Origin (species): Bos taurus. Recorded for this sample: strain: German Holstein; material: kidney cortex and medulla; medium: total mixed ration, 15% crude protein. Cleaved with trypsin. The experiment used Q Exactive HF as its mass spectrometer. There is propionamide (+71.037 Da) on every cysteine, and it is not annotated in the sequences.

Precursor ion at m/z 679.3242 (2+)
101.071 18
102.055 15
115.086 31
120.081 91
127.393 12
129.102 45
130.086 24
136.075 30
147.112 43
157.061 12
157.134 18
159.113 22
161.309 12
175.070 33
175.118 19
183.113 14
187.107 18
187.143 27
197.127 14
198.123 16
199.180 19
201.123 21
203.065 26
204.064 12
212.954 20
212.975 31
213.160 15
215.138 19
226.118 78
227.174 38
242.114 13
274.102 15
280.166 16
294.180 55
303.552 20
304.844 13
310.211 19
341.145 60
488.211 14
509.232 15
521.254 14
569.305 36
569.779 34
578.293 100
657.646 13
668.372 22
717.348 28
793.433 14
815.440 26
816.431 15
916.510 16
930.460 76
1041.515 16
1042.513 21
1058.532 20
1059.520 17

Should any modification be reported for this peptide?
No reportable modification.

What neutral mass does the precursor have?
Take the m/z, subtract 1.00728, multiply what remains by 2, and you get 1356.634 Da.

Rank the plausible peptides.
- DSPQDFVFQFK (99%)

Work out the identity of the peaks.
- 147.112: y1
- 294.180: y2
- 569.305: y4
- 668.372: y5
- 815.440: y6
- 930.460: y7
- 1058.532: y8
- 578.293: y9(2+)
- 203.065: b2
- 129.102: y1-18
- 130.086: y1-17
- 521.254: y8-17(2+)
- 569.779: y9-17(2+)
- 175.070: a2
- 198.123: int. PQ-28
- 226.118: int. PQ
- 341.145: int. PQD
- 488.211: int. PQDF
- 101.071: imm Q
- 120.081: imm F

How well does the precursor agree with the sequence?
The m/z should be 679.3248 in theory, so the error is -0.9 ppm.

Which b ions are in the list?
b2.